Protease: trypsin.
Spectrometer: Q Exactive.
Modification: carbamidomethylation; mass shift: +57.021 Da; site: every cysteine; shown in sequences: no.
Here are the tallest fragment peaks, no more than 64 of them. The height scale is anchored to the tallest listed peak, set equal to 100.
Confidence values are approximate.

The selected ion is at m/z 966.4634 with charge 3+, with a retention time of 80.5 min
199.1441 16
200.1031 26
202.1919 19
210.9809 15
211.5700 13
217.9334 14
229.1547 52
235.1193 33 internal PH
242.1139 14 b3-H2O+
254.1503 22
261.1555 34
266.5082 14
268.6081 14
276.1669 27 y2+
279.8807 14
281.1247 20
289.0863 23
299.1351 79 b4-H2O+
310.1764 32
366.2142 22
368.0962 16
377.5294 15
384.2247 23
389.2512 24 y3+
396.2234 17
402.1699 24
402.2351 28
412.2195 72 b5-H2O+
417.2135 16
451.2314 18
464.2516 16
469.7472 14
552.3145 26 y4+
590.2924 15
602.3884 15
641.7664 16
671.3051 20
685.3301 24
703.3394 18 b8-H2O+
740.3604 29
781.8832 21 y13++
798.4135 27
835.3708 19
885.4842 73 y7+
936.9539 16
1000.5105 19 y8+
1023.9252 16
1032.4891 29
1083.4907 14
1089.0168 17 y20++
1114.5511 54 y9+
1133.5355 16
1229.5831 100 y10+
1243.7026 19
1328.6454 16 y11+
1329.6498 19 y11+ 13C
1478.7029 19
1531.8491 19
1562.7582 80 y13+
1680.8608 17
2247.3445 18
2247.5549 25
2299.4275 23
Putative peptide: GTTGLGFSIGGGTDNPHVDNDYGIYITR
Posterior probability: 0.90
Mods: none; Chemical formula: C126H189N35O44; Precursor error: +1.9 ppm; Bonds covered: 10 of 27; Observed mass: 2896.368 Da